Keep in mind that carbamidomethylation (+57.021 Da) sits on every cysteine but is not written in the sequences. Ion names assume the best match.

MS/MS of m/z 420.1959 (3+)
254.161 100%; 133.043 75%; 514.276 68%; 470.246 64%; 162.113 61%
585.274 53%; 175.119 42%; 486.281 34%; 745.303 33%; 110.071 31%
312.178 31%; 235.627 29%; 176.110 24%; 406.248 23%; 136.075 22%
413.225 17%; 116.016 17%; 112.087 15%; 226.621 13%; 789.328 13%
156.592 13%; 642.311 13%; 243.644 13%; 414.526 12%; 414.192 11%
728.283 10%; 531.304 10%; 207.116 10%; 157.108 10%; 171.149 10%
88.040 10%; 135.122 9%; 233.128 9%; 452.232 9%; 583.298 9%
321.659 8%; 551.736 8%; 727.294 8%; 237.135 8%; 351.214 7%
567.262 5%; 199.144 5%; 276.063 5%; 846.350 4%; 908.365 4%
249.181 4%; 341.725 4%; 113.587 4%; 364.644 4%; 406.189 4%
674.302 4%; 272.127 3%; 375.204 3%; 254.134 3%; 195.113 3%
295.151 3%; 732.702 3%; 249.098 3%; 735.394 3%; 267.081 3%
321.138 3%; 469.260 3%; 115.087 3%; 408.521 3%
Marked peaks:
| m/z | ion |
|---|---|
| 175.119 | y1 |
| 312.178 | y2 |
| 156.592 | y2 2+ |
| 413.225 | y3 |
| 207.116 | y3 2+ |
| 470.246 | y4 |
| 235.627 | y4 2+ |
| 585.274 | y5 |
| 745.303 | y6 |
| 908.365 | y7 |
| 551.736 | y9 2+ |
| 254.161 | b2 |
| 351.214 | b3 |
| 176.110 | b3 2+ |
| 514.276 | b4 |
| 674.302 | b5 |
| 789.328 | b6 |
| 846.350 | b7 |
| 157.108 | y1-H2O |
| 295.151 | y2-NH3 |
| 452.232 | y4-H2O |
| 226.621 | y4-H2O 2+ |
| 567.262 | y5-H2O |
| 727.294 | y6-H2O |
| 728.283 | y6-NH3 |
| 364.644 | y6-NH3 2+ |
| 237.135 | b2-NH3 |
| 486.281 | a4 |
| 414.192 | p-H2O 3+ |
| 195.113 | PP internal |
| 276.063 | CD internal |
| 88.040 | imm D |
| 110.071 | imm H |
| 112.087 | imm R-NH3 |
| 133.043 | imm C(cam) |
| 136.075 | imm Y |
| 414.526 | p-H2O 3+ isotope |
Peptide: RPPYCDGTHR - 99%
Elemental formula: C52H79N19O16S; Error: -1.1 ppm; Protein: CDGSH iron-sulfur domain-containing protein 3, mitochondrial (CISD3, P0C7P0); Protein positions: 105-114; Species: Homo sapiens; Observed mass: 1257.566 Da; Stretches of unproven order: none

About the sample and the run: Organism(s): Homo sapiens. Conditions of this sample: strain: HCA2-hTert; material: primary fibroblasts; genotype: ATG7 knockout; treatment: heavy SILAC labeling (13C6 Arg, 13C6 Lys); time: 2 days of labeling; medium: SILAC MEM with 15% dialyzed FBS; setting: confluent quiescent culture. For these spectra the fragmentation method was HCD.